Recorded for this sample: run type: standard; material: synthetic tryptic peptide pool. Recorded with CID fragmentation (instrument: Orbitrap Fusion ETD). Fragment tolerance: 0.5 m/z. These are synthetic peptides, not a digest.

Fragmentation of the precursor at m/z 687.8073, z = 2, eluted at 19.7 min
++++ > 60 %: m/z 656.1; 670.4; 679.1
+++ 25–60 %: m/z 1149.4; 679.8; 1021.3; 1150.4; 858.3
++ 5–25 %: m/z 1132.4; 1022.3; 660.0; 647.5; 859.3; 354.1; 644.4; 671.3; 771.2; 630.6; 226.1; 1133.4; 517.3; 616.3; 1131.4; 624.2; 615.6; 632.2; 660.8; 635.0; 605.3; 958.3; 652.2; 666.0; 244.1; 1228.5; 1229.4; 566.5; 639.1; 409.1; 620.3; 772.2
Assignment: PQQYSSFQM[+15.9949]DK
Confidence in the match: very likely
PTMs: oxidation on M9 | Molecular formula: C59H87N15O21S | Monoisotopic mass: 1373.5922 Da | Precursor error: +5.7 ppm | Share of listed intensity explained: 49% | Bond coverage: 7 of 10 | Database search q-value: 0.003 | Neutral mass: 1373.600 Da | Termini: one end was not made by the enzyme
Peak labels:
b2: 226.1
y2-H2O: 244.1
b3: 354.1
y3: 409.1
b4: 517.3
y10^2+: 639.1
prec-H2O^2+: 679.1
y6: 771.2
y6 isotope: 772.2
y7: 858.3
y7 isotope: 859.3
y8: 1021.3
y8 isotope: 1022.3
y9-H2O: 1131.4
y9-NH3: 1132.4
y9-NH3 isotope: 1133.4
y9: 1149.4
y9 isotope: 1150.4
b10: 1228.5
b10 isotope: 1229.4